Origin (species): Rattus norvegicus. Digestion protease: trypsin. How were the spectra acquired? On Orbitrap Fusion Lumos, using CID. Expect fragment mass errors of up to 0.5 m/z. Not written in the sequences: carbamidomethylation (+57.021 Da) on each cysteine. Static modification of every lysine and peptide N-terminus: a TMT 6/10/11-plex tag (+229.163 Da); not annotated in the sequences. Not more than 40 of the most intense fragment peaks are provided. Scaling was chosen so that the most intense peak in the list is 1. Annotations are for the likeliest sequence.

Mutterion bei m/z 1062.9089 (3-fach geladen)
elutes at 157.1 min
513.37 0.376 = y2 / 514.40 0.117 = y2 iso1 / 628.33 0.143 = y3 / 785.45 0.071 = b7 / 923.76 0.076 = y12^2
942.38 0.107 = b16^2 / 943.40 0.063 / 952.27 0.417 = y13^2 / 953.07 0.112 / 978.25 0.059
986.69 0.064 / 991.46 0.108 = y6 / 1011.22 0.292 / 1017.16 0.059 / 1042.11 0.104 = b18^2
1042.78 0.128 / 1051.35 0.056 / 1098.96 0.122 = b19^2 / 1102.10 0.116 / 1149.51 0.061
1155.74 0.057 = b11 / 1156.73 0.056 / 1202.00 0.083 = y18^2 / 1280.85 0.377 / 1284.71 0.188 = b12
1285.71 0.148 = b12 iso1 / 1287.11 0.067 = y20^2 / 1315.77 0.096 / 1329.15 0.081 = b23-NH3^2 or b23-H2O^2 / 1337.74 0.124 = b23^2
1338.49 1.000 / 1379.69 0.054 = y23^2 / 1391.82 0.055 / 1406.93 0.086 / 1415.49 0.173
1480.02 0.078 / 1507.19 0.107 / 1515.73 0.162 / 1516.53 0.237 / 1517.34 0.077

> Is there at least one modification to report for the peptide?
No modifications to list.

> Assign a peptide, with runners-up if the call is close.
EAGAGGLSIAVEGPSKAEITFDDHK, very strong

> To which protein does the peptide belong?
Filamin B (Flnb, A0A0G2JXT8), residues 2220 to 2244.

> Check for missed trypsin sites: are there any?
The count is 1, after K16.

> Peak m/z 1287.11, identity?
The peak at m/z 1287.11 belongs to y20^2, i.e. the last 20 residues (GLSIAVEGPSKAEITFDDHK), charge 2+.